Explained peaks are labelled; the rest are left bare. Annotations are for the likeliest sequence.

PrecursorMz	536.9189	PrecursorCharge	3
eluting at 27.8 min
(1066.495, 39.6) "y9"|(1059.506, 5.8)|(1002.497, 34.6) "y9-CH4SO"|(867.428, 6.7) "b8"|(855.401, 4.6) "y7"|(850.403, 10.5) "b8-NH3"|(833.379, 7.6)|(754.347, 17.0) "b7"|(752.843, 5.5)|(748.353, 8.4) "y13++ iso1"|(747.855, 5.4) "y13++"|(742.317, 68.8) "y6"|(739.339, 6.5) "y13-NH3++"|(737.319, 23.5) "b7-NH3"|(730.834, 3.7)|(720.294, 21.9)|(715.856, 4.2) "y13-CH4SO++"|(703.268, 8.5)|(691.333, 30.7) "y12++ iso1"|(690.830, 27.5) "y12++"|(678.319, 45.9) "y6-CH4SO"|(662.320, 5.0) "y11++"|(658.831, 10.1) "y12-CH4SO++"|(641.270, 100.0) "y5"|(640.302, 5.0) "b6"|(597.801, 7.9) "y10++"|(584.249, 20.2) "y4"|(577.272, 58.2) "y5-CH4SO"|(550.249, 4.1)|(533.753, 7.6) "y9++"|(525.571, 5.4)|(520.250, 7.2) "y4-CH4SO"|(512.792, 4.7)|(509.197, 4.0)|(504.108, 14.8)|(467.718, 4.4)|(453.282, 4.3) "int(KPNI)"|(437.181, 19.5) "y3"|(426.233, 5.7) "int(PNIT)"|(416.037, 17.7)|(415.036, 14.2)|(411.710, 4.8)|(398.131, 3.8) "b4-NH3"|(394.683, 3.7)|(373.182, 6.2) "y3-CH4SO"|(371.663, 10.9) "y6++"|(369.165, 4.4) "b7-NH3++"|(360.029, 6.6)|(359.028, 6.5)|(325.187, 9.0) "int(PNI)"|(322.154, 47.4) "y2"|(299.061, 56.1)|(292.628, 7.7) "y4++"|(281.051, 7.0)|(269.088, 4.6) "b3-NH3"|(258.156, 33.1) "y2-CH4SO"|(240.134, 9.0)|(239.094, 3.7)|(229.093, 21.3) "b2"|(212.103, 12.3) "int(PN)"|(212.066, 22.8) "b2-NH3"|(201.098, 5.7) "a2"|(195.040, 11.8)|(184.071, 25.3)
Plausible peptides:
1. NNGEKPNITGFDM[Oxidation]R | 0.99
Elemental formula: C66H105N21O24S
Monoisotopic mass: 1607.7362 Da
Intensity explained: 75%
Backbone bonds with an ion: 12 of 13
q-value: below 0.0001
Source protein: Uncharacterized protein (CTHT_0025810, G0S681)
Location: 9-22
Taxon: Chaetomium thermophilum
Order not fixed by the main ion series: M13-R14

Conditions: Sample: Thermochaetoides thermophila. Conditions of this sample: material: purified mitochondrial complex I. The sample was digested using trypsin. These are HCD spectra acquired on Orbitrap Fusion Lumos.